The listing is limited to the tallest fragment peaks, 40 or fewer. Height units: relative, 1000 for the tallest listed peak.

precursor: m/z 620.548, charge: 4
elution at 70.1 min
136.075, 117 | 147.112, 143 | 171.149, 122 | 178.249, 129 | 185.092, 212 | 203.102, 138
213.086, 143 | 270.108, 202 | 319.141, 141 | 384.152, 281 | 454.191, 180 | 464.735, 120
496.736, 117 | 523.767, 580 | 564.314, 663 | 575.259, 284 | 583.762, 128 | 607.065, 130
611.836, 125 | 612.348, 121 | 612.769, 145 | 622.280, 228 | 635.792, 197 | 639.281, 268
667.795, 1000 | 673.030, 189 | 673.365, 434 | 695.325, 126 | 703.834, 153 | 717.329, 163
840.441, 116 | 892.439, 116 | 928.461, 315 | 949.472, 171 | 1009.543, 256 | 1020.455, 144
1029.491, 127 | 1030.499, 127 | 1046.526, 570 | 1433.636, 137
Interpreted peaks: {"y1": 147.112, "y5": 564.314, "y9": 949.472, "y10": 1046.526, "y10^2+": 523.767, "b7^2+": 454.191, "b8": 1020.455, "b9^2+": 575.259, "b10^2+": 639.281, "b11^2+": 667.795, "b12": 1433.636, "b12^2+": 717.329, "y10-NH3": 1029.491, "int. PGD": 270.108, "int. GFN": 319.141, "int. PGDN": 384.152, "y10-NH3 iso1": 1030.499}
Rank 1: VEM(+15.99)HHEQLEQGVPGDNVGFNVK
Match probability: 90%
PTMs: oxidation on M3 | Molecular formula: C106H163N31O36S | Cleavages seen: 9 of 21 | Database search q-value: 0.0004 | Measured neutral mass: 2478.163 Da | Order not fixed by the main ion series: V1-Q7, G14-V17, G18-V21

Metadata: Recorded for this sample: organism: Saccharomyces cerevisiae. The sample was digested using trypsin. Precursor fragmentation: HCD.